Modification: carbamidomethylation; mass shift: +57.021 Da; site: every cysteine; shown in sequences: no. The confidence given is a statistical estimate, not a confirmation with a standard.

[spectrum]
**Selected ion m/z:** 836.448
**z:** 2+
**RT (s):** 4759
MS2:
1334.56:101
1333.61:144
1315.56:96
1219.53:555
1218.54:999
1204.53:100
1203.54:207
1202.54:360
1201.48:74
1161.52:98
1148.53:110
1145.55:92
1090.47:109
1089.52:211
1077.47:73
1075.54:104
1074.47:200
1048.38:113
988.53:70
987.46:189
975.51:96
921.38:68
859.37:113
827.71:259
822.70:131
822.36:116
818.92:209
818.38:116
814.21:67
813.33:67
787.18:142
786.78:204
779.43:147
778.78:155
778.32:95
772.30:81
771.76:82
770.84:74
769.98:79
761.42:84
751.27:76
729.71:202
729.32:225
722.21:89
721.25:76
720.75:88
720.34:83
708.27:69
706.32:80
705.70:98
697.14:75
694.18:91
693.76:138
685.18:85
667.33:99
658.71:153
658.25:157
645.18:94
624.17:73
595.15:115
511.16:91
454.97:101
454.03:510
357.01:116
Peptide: IDGAIGASGATLELIDR
Match probability: 0.65
Other candidates: IDGAIGASGATIELIDR (prob. 0.30)
The I/L forms fit the peaks equally well.
Precursor neutral mass: 1670.881 Da
What each peak is, assuming the first: 645.18 (y5) | 859.37 (y7) | 987.46 (y9) | 1074.47 (y10) | 1145.55 (y11) | 1202.54 (y12) | 1315.56 (y13) | 658.25 (y13^2) | 693.76 (y14^2) | 357.01 (b4) | 685.18 (b8) | 813.33 (b10) | 667.33 (b8-H2O) | 988.53 (y9 iso1) | 1075.54 (y10 iso1) | 1203.54 (y12 iso1)

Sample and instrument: Sample species: Rhizobium cf. leguminosarum. Peptides were generated by digestion with trypsin. Instrument used: LTQ Orbitrap Elite. Fragmentation used: CID. Fragment tolerance: 0.5 m/z.